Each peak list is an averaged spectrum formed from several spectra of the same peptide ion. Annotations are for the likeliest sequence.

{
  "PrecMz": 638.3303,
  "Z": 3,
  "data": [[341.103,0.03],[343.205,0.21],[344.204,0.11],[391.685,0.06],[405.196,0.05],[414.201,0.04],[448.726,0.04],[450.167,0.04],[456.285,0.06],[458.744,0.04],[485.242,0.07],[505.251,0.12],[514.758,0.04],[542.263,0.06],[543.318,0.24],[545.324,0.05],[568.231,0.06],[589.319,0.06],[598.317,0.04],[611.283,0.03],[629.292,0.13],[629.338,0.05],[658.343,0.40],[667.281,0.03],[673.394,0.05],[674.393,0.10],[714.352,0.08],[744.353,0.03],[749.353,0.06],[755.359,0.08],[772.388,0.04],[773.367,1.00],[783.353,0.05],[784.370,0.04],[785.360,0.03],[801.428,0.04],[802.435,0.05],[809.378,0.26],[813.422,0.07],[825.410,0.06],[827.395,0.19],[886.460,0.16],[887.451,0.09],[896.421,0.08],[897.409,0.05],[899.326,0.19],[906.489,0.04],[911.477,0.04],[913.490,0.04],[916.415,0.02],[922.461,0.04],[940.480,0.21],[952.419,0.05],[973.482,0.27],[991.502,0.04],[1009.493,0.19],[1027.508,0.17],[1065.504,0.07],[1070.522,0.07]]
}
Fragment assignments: y3 +PAR at 343.21, y4 +I at 456.29, y5 +S at 543.32, y6 +D at 658.34, y7 +D at 773.37, y8 +I at 886.46, y9 +S at 973.48, b4 at 485.24, b5 +G at 542.26, b6 +S at 629.29, b8 +PT at 827.40, b8++ at 414.20, b9 +L at 940.48, b10 +S at 1027.51, y7-H2O at 755.36, b6-H2O at 611.28, b8-H2O at 809.38, b8-H2O++ at 405.20, b9-H2O at 922.46, b10-H2O at 1009.49, b10-H2O++ at 505.25, b16-H2O++ at 825.41, y3 isotope at 344.20, y8 isotope at 887.45
Matches:
1. FLSHGSPTLSIDDSIPAR	99%
PTMs: none | Monoisotopic mass: 1911.9690 Da | Cleavages seen: 11 of 17 | Order not fixed by the main ion series: F1-H4, P7-T8, P16-R18

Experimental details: organism=Zea mays. The technique used to fragment the peptides was CID.